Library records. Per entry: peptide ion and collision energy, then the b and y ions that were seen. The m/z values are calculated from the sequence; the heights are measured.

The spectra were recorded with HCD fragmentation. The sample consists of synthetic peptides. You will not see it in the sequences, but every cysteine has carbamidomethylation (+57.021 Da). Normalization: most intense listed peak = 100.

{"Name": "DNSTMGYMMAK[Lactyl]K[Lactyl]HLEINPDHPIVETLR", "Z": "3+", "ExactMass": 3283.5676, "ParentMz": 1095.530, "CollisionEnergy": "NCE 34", "mz_values": [175.119,230.077,288.203,317.109,389.251,518.293,588.822,617.362,730.446,827.499,891.979,964.557,1079.584,1176.637,1290.680,1334.614,1403.764,1532.807,1645.891,1782.950], "intensity_values": [30,47,7,15,12,9,7,14,7,100,7,90,7,44,23,9,12,15,9,6], "annotation": ["y1","b2","y2","b3","y3","y4","y10^2+","y5","y6","y7","y15^2+","y8","y9","y10","y11","b22^2+","y12","y13","y14","y15"]}

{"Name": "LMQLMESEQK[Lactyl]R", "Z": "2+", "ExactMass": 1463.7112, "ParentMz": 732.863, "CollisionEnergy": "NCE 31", "mz_values": [175.119,245.132,360.188,373.190,375.235,424.709,486.274,490.229,503.294,546.771,610.801,617.315,632.336,676.321,719.368,848.411,962.432,979.451,1090.491,1092.535,1220.594,1351.634], "intensity_values": [49,32,1,100,9,1,24,2,19,20,3,2,28,2,60,78,2,94,1,71,19,1], "annotation": ["y1","b2","y5^2+","b3","y2","y6^2+","b4","y7^2+","y3","y8^2+","y9^2+","b5","y4","y10^2+","y5","y6","b8","y7","b9","y8","y9","y10"]}

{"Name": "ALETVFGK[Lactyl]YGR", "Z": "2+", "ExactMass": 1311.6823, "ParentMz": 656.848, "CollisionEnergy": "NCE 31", "mz_values": [175.119,185.128,232.140,314.171,326.674,395.204,400.208,415.219,449.743,500.267,514.287,564.788,595.320,652.341,718.377,799.410,898.478,999.526,1128.568,1241.652], "intensity_values": [7,40,7,10,1,17,4,10,1,2,2,1,5,46,1,100,25,34,19,1], "annotation": ["y1","b2","y2","b3","y5^2+","y3","y6^2+","b4","y7^2+","y8^2+","b5","y9^2+","y4","y5","b7","y6","y7","y8","y9","y10"]}

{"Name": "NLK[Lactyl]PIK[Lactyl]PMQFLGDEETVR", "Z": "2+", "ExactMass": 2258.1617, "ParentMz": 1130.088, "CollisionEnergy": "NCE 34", "mz_values": [175.119,228.134,375.235,428.250,504.278,525.303,633.320,638.387,748.347,805.369,811.398,838.503,916.467,918.453,1065.521,1193.580,1324.620,1421.673,1621.789,1831.926], "intensity_values": [17,10,6,58,6,3,21,2,2,12,5,3,5,8,11,6,6,100,13,46], "annotation": ["y1","b2","y3","b3","y4","b4","y5","b5","y6","y7","y13^2+","b6","y15^2+","y8","y9","y10","y11","y12","y13","y15"]}

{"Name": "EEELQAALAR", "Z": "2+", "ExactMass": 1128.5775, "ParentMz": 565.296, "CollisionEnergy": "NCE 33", "mz_values": [175.119,246.156,259.092,359.240,388.135,430.277,501.219,501.314,629.278,629.373,742.457,871.500,1000.542], "intensity_values": [39,17,25,21,14,39,2,100,3,88,45,42,2], "annotation": ["y1","y2","b2","y3","b3","y4","b4","y5","b5","y6","y7","y8","y9"]}